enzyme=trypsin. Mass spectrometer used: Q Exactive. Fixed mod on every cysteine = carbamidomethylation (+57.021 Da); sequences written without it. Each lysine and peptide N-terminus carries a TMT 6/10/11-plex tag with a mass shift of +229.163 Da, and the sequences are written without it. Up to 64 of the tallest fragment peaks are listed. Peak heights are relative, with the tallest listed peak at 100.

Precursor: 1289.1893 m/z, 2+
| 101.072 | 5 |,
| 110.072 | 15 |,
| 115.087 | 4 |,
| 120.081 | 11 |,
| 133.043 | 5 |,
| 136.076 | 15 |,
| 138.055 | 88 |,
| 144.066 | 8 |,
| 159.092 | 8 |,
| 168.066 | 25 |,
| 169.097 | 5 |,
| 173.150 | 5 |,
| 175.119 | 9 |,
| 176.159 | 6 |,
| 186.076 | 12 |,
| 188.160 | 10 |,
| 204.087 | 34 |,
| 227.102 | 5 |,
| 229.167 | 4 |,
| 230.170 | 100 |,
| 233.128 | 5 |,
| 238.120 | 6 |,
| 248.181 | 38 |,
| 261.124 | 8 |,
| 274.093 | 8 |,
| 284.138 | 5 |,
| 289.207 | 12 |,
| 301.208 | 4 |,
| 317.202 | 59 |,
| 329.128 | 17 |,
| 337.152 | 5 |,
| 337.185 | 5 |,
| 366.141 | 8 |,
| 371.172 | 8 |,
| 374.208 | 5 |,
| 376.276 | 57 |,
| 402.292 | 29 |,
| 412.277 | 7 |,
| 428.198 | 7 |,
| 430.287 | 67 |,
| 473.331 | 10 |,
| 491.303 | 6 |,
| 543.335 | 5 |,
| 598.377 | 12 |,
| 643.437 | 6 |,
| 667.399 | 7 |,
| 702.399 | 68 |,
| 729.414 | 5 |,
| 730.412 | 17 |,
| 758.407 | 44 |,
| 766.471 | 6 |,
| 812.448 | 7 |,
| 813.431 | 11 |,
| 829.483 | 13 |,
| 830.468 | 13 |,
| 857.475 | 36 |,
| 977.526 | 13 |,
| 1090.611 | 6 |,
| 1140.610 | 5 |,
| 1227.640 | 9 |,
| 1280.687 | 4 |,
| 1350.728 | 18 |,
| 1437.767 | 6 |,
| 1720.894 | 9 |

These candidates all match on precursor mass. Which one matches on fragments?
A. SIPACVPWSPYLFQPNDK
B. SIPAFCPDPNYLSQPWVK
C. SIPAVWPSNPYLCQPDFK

It is A, SIPACVPWSPYLFQPNDK.

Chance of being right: 0.99
Fragment matches:
  101.07 imm(Q)
  120.08 imm(F)
  133.04 imm(C(cam))
  136.08 imm(Y)
  159.09 imm(W)
  169.10 int PA
  230.17 cleaved tag
  233.13 int PY-CO
  261.12 int PY
  284.14 int PW
  289.21 a1
  317.20 b1
  329.13 int PAC
  371.17 int PWS
  374.21 int PYL
  376.28 y1
  402.29 a2
  412.28 b2-H2O
  428.20 int PACV
  430.29 b2
  491.30 y2
  598.38 b4
  702.40 y4
  730.41 a5
  758.41 b5
  812.45 y5-H2O
  813.43 y5-NH3
  829.48 a6
  857.48 b6
  977.53 y6
  1090.61 y7
  1140.61 b8
  1227.64 b9
  1350.73 y9
  1437.77 y10
  1720.89 y12